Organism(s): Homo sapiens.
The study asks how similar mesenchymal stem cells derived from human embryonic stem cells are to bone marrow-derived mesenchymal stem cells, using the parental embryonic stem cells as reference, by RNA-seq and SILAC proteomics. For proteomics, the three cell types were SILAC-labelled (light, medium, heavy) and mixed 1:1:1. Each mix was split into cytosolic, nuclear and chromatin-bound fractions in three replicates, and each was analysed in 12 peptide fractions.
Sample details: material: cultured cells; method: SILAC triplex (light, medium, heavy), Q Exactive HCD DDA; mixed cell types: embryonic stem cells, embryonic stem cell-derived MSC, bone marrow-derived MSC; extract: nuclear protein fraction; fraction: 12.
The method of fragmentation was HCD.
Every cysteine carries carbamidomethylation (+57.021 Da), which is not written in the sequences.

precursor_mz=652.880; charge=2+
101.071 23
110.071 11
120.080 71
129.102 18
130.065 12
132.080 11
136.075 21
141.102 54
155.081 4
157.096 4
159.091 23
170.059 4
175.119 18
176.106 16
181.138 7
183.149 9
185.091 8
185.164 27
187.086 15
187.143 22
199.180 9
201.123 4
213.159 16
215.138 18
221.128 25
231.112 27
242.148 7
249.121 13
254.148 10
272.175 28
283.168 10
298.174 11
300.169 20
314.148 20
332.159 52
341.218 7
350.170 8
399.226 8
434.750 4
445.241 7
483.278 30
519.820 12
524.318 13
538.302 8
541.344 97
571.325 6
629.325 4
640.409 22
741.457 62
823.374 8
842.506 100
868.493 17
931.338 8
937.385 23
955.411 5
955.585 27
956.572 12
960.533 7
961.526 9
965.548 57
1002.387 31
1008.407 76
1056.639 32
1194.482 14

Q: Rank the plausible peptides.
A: FTTLTTVPGVIR
Match confidence: 0.99

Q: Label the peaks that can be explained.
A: 175.12 -> y1, 541.34 -> y5, 640.41 -> y6, 741.46 -> y7, 842.51 -> y8, 955.59 -> y9, 1056.64 -> y10, 249.12 -> b2, 350.17 -> b3, 524.32 -> y5-17, 519.82 -> y10-18(2+), 231.11 -> b2-18, 332.16 -> b3-18, 445.24 -> b4-18, 221.13 -> a2, 129.10 -> int(GV-28), 155.08 -> int(PG), 157.10 -> int(GV), 185.16 -> int(VI-28), 187.14 -> int(TL-28), 201.12 -> int(TV), 213.16 -> int(VI), 215.14 -> int(TL), 254.15 -> int(VPG), 298.17 -> int(TVP), 120.08 -> imm. F

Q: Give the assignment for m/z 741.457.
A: Peak at m/z 741.457, assigned y7: the last 7 residues (TVPGVIR), charge 1+.

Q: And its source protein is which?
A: Developmentally-regulated GTP-binding protein 1 (DRG1, Q9Y295), residues 96 to 107.

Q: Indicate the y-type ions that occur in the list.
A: y1, y5, y6, y7, y8, y9 and y10.

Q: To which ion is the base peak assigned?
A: m/z 842.506 is y8: the last 8 residues (TTVPGVIR), charge 1+.